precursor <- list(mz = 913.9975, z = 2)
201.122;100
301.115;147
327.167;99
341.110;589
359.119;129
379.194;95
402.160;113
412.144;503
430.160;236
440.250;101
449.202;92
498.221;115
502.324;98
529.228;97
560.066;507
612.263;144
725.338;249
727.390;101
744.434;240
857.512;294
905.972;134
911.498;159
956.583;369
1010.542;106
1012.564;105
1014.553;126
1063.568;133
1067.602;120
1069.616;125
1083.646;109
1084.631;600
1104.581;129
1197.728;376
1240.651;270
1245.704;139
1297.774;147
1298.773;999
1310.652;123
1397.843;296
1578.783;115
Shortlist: {"ENDAVTIQVLNQLIQ[Deamidated]K": 0.90}
Molecular formula: C79H135N21O28; Monoisotopic mass: 1825.9785 Da; Precursor mass error: +1.0 ppm; Share of listed intensity explained: 62%; Cleavages seen: 9 of 15; Source protein: Vacuolar protein sorting-associated protein 35 (VPS35, Q96QK1); Location: 734-749; Organism: Homo sapiens; Observed mass: 1825.980 Da; Order not shown by the fragments: E1-D3, N11-Q12, L13-K16
Peak labels:
  201.122 internal VT
  301.115 internal NDA
  341.110 b3-H2O
  359.119 b3
  402.160 a4
  412.144 b4-H2O
  430.160 b4
  502.324 y4
  529.228 b5
  612.263 b6-H2O
  744.434 y6
  857.512 y7
  956.583 y8
  1067.602 y9-NH3
  1084.631 y9
  1197.728 y10
  1298.773 y11
  1397.843 y12

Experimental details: The sample was sourced from Homo sapiens. Conditions of this sample: strain: NB4; material: cells; medium: RPMI-1640; method: label-free nanoLC-MS/MS, Q Exactive, Top10 HCD. The protease here was trypsin. Fragmentation by HCD.